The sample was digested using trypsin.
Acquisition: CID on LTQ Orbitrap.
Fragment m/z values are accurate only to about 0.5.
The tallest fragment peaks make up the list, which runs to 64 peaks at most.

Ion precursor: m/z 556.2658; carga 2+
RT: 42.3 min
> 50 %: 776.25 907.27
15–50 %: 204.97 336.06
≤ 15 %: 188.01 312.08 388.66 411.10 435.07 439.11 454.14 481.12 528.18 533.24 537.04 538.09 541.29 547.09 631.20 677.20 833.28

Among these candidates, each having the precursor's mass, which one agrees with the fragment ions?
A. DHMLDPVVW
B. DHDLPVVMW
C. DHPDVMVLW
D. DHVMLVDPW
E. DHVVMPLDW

DHDLPVVMW (B). b and y ions matched: 3 for A, 10 for B, 3 for C, 3 for D and 3 for E.

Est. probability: 0.99
Ion assignments:
188.01  y1-NH3
204.97  y1
336.06  y2
435.07  y3
454.14  b8^2+
481.12  b4
547.09  precursor-H2O^2+
631.20  y5
677.20  b6
776.25  b7
907.27  b8